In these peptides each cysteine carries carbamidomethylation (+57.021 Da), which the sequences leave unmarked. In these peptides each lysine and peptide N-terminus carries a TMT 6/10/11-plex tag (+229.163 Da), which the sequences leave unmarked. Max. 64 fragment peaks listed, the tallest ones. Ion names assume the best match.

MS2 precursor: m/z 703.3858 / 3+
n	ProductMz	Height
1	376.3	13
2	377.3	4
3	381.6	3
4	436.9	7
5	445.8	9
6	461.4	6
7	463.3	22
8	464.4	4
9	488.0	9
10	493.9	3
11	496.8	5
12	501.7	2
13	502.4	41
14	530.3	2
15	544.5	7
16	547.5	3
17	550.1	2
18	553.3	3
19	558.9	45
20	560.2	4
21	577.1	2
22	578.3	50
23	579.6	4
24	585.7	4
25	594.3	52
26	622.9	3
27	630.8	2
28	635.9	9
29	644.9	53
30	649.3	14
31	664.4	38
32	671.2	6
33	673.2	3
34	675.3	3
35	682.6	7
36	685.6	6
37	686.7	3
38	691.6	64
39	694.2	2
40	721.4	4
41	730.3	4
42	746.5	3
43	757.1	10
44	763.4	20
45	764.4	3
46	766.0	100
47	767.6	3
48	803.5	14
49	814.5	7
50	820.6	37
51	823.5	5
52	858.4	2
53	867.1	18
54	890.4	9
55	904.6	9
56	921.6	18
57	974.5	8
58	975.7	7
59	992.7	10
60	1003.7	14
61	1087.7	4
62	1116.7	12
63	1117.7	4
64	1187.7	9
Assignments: y_1 at 376.3 | b_6^2 at 445.8 | y_2 at 463.3 | y_8-18^2 at 488.0 | y_8^2 at 496.8 | b_7^2 at 502.4 | y_9^2 at 553.3 | b_8^2 at 558.9 | y_3 at 578.3 | b_9^2 at 594.3 | b_10-18^2 at 635.9 | b_10^2 at 644.9 | y_4 at 649.3 | b_11-18^2 at 664.4 | b_4 at 675.3 | y_5-17 at 746.5 | b_13-18^2 at 757.1 | y_5 at 763.4 | y_5 iso1 at 764.4 | b_13^2 at 766.0 | y_6-17 at 803.5 | y_6 at 820.6 | b_6 at 890.4 | y_7-17 at 904.6 | y_7 at 921.6 | y_8 at 992.7 | b_7 at 1003.7 | b_8 at 1116.7 | b_8 iso1 at 1117.7 | b_9 at 1187.7
Peptide candidates:
1) FSPNSQLLATGNADSK - confident, 99%
PTMs: only the fixed ones; Chemical formula: C86[13C]8H152N22[15N]2O30; Calculated monoisotopic mass: 2107.1315 Da; Matched intensity: 75%; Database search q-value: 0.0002; Species: Paratrimastix pyriformis; Stretches of unproven order: F1-N4, S5-Q6

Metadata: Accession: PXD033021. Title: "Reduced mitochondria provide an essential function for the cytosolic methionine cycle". In terms of species, the sample is from Paratrimastix pyriformis. Recorded for this sample: material: cells; tmt channels: differential centrifugation subcellular fractions (LOPIT). The digest was prepared with trypsin. Setup: Orbitrap Fusion, CID. Fragments were measured at unit resolution, so match them within 0.5 m/z.